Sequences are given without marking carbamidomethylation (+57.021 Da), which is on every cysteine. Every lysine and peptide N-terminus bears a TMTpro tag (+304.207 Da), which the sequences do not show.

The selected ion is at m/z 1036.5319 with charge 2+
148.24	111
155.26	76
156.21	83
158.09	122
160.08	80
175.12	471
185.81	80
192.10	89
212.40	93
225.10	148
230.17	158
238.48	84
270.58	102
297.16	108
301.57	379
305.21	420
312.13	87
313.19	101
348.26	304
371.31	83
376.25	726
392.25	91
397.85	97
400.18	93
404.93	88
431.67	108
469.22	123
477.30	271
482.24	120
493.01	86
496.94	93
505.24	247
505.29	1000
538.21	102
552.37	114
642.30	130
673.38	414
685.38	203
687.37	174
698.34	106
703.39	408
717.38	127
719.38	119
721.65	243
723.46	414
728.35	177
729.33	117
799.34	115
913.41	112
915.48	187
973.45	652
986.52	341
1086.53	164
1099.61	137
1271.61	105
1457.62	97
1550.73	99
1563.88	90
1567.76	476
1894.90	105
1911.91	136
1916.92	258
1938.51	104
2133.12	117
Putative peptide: AEPAQNALPFSHSAGDR - near certain, 99%
Mods: only the fixed ones; Calculated mass: 2071.0408 Da; Error: +4.1 ppm; Cleavages seen: 11 of 16; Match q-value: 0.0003; Taxon: Rattus norvegicus; Neutral mass: 2071.049 Da; Order not shown by the fragments: P3-A4, P9-F10, S13-D16
Fragment matches: 175.12 y1+, 505.24 y5+, 642.30 y6+, 729.33 y7+, 973.45 y9+, 1086.53 y10+, 1271.61 y12+, 1567.76 y15+, 376.25 b1+, 505.29 b2+, 673.38 b4+, 915.48 b6+, 986.52 b7+, 1099.61 b8+, 158.09 y1-NH3+, 1550.73 y15-NH3+, 348.26 a1+, 477.30 a2+, 225.10 internal SH, 297.16 internal PAQ, 312.13 internal SHS, 469.22 internal PFSH, 482.24 internal PAQNA, 305.21 intact tag

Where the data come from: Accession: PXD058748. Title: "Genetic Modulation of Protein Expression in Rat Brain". Material from Rattus norvegicus was analysed. Conditions of this sample: material: whole brain. Proteins were proteolysed with trypsin. Run on Orbitrap Fusion, fragmented with HCD.